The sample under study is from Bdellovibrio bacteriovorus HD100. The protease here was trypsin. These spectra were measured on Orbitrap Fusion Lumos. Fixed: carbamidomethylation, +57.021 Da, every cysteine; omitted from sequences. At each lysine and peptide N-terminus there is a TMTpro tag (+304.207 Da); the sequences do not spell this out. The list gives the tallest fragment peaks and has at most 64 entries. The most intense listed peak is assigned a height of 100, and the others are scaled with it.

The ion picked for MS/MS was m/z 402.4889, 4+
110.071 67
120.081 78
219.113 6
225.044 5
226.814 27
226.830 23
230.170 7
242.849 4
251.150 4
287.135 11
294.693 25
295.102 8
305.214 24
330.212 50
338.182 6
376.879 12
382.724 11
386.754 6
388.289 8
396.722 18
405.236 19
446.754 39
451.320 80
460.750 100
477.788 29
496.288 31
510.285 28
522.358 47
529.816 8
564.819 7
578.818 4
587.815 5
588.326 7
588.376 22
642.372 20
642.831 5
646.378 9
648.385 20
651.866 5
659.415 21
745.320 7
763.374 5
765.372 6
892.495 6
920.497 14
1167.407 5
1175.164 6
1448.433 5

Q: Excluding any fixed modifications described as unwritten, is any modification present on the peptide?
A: The answer is no.

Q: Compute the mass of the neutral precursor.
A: That works out to 1605.926 Da: (m/z − 1.00728) × 4.

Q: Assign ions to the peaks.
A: 451.32 -> y1+, 588.38 -> y2+, 294.69 -> y2++, 396.72 -> b4++, 920.50 -> b5+, 460.75 -> b5++, 510.29 -> b6++, 578.82 -> b7++, 892.50 -> a5+, 110.07 -> imm(H), 305.21 -> cleaved tag

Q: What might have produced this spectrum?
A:
1) REMAQVHK - 0.95

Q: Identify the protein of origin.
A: Recombinase (Bd2271, Q6MKV6), residues 263 to 270.

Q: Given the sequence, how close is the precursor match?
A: Error -0.3 ppm vs. calculated m/z 402.4890.

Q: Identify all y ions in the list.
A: y1 and y2.